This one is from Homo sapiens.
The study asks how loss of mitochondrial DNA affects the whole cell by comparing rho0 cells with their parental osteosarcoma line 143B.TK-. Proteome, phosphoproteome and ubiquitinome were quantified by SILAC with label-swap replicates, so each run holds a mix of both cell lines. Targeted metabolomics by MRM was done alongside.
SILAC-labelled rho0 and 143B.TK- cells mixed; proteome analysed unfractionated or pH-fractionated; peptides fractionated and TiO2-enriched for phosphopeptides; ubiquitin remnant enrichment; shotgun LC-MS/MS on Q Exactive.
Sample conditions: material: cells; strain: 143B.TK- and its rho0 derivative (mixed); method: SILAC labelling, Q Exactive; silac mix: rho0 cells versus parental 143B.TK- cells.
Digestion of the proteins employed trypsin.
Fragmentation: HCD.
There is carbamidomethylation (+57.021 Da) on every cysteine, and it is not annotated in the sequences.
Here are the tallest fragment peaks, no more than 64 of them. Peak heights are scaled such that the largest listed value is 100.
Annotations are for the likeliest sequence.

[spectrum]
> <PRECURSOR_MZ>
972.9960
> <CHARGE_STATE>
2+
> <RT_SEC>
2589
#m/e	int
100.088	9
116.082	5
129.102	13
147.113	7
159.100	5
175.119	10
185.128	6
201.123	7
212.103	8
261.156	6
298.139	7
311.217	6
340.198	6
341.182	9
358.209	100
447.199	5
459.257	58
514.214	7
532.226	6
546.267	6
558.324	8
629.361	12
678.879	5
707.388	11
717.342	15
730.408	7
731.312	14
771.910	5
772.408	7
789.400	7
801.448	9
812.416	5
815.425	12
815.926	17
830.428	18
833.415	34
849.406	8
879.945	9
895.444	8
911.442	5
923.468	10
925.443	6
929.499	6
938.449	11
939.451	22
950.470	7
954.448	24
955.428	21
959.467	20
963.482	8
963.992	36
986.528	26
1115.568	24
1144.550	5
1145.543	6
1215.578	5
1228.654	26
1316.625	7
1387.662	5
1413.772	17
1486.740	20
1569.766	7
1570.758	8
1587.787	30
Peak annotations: 129.10 y1-H2O+ | 147.11 y1+ | 201.12 internal-VT | 212.10 internal-PN | 261.16 y2+ | 298.14 b3-H2O+ | 340.20 y3-H2O+ | 341.18 y3-NH3+ | 358.21 y3+ | 459.26 y4+ | 514.21 b5-H2O+ | 532.23 b5+ | 558.32 y5+ | 629.36 y6+ | 678.88 y13++ | 707.39 y14++ | 717.34 b7+ | 730.41 y7+ | 771.91 y15++ | 772.41 y15++ isotope | 801.45 y8+ | 812.42 b8-H2O+ | 815.43 y16++ | 815.93 y16++ isotope | 830.43 b8+ | 879.95 y17++ | 923.47 y18++ | 929.50 y9+ | 959.47 b9+ | 963.99 precursor-H2O++ | 986.53 y10+ | 1115.57 y11+ | 1144.55 b11+ | 1145.54 b11+ isotope | 1215.58 b12+ | 1228.65 y12+ | 1316.63 b13+ | 1387.66 b14+ | 1413.77 y14+ | 1486.74 b15+ | 1569.77 b16-H2O+ | 1570.76 b16-NH3+ | 1587.79 b16+
Rank 1: VSESEGKLEGQATAVTPNK 0.99
Modified residues: none
Molecular formula: C81H137N23O32
Monoisotopic mass: 1943.9800 Da
Precursor error: -1.3 ppm
Bond coverage: 18 of 18
Taxon: Homo sapiens